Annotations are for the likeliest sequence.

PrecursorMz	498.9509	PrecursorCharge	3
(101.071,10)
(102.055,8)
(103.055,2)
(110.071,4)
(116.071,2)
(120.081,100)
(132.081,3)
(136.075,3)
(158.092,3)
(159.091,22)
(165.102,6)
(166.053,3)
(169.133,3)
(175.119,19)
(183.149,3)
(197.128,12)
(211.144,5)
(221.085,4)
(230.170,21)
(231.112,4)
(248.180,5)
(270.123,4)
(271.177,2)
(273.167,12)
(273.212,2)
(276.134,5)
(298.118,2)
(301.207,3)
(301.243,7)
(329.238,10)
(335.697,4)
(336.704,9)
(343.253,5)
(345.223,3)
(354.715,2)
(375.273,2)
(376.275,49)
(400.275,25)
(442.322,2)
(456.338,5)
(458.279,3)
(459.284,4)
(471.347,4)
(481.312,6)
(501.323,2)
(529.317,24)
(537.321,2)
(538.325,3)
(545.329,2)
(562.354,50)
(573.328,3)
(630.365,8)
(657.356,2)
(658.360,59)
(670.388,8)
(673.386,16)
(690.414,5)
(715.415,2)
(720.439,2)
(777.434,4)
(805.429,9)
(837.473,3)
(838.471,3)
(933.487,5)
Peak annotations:
* 120.081 = F immonium
* 658.360 = b4+
* 562.354 = y2+
* 376.275 = y1+
* 400.275 = b2+
* 529.317 = b3+
* 159.091 = W immonium
* 230.170 = tag ion
* 673.386 = y3-NH3+
* 273.167 = y2-NH3++
* 101.071 = Q immonium
* 329.238 = b1+
* 805.429 = b5+
* 102.055 = E immonium
* 630.365 = a4+
* 301.243 = a1+
* 690.414 = y3+
* 276.134 = int. FQ
* 933.487 = b6+
* 777.434 = a5+
* 837.473 = y4+
* 501.323 = a3+
* 545.329 = y2-NH3+
Best hit: (tmt)-VAEEFQWK(tmt) (prob. 0.99)
Modified residues: a TMT 6/10/11-plex tag on the N-terminus and a TMT 6/10/11-plex tag on K8
Molecular formula: C65[13C]8H109N13[15N]2O18
Calculated monoisotopic mass: 1493.8284 Da
Precursor mass error: +1.6 ppm
Intensity explained: 73%
Protein: Glycosyltransferase family 2 protein (E8L03_13005, A0ABX6NGR7)
Protein positions: 81-88
Protein's organism: Oceanidesulfovibrio marinus
Observed mass: 1493.831 Da

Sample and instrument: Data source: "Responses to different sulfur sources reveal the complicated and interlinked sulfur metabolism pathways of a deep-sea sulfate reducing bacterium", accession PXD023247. Organism: Oceanidesulfovibrio marinus. The sample: run type: fraction series; strain: CS1; material: cells. Proteins were subjected to digestion with trypsin. Fragmentation by HCD; spectra measured on Q Exactive Plus.